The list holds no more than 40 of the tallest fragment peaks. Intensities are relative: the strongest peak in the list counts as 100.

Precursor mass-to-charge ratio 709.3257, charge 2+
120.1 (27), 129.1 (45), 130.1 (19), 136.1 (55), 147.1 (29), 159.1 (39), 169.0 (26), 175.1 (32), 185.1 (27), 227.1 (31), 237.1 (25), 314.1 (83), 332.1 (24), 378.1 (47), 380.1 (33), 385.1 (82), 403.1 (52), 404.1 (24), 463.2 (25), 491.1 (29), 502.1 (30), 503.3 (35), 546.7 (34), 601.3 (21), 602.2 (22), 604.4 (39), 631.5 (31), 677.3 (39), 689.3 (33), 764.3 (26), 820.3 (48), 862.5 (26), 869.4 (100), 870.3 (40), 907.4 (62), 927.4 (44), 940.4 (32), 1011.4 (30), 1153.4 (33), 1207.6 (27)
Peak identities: 175.1 (y1 +R); 404.1 (y3 +TQ); 503.3 (y4 +V); 602.2 (y5 +V); 689.3 (y6 +S); 820.3 (y7 +M); 907.4 (y8 +S); 1153.4 (y10 +DM); 380.1 (b3 +YTD); 237.1 (a2)
Proposed peptide: YTDMSMSVVTQR
Reliability: 0.99
Also possible: -
Modifications: none
Calculated monoisotopic mass: 1416.6377 Da
Mass error: -0.6 ppm
Matched intensity: 23%
Backbone bonds with an ion: 9 of 11
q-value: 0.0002
Source protein: Cleavage and polyadenylation specificity factor 73 (Cpsf73, Q9VE51)
Position in protein: 509-520
Protein's organism: Drosophila melanogaster
Precursor neutral mass: 1416.637 Da
Stretches of unproven order: Y1-T2, T10-Q11

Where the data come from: Species listed for the study: Drosophila melanogaster and Homo sapiens. Sample conditions: strain: S2. Proteolysis: trypsin. The experiment used Orbitrap Fusion as its mass spectrometer. MS2 resolution: low (0.5 m/z tolerance).